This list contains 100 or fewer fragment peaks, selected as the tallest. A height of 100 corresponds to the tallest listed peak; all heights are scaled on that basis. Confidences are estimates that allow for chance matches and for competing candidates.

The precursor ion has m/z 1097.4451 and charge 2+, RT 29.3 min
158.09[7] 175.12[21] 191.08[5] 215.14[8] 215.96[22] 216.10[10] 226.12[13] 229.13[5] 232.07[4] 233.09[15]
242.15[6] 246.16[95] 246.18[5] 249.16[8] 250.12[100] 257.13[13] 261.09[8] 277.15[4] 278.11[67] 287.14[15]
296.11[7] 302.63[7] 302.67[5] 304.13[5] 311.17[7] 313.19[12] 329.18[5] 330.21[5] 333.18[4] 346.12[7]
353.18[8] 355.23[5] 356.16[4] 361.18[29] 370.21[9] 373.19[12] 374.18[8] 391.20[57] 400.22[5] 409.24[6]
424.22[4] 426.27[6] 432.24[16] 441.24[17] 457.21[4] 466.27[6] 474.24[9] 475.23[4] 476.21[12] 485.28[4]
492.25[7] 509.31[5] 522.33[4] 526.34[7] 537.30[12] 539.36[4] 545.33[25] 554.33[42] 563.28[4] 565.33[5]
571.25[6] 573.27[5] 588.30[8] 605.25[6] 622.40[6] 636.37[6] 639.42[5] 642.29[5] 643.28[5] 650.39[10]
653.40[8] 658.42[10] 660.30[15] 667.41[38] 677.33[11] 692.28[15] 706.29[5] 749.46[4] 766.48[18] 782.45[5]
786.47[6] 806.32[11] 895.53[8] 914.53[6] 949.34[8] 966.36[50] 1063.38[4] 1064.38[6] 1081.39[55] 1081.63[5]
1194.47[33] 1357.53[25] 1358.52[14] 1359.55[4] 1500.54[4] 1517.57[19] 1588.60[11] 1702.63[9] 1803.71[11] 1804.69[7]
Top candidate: NYLTNAC[Carbamidomethyl]YIDC[Carbamidomethyl]NSEDDAR
Assignment confidence: 0.99
Could also be: n/a
Molecular formula: C88H132N26O36S2 | Theoretical neutral mass: 2192.8739 Da | Mass error: +0.8 ppm | Matched intensity: 60% | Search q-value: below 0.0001 | Protein match: Nucleolin (EmuJ_000462200, A0A068Y5C6) | Organism: Echinococcus multilocularis | Neutral mass: 2192.876 Da | Order not fixed by the main ion series: N1-Y2
What each peak is:
y1-17 158.09
y1 175.12
internal LT 215.14
internal TN 216.10
y2-17 229.13
internal AC[Carbamidomethyl] 232.07
y2 246.16
internal YL-28 249.16
a2 250.12
b2-17 261.09
internal YL 277.15
b2 278.11
internal TNA 287.14
internal LTN-18 311.17
internal LTN 329.18
internal NAC[Carbamidomethyl] 346.12
y3 361.18
b3-18 373.19
b3-17 374.18
b3 391.20
b4-18 474.24
y4 476.21
b4 492.25
y5 605.25
b6-17 660.30
b6 677.33
y6 692.28
y7 806.32
y8-17 949.34
y8 966.36
y9-18 1063.38
y9 1081.39
y10 1194.47
y11 1357.53
y12-17 1500.54
y12 1517.57
y13 1588.60
y14 1702.63
y15 1803.71

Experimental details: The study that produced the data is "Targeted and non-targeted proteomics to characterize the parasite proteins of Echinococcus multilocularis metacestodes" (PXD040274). The sample material stems from Echinococcus multilocularis. The sample: material: metacestode vesicle tissue; method: nanoLC C18, Q Exactive, data-dependent label-free. Enzymatic digestion was performed using trypsin. Fragmented using HCD.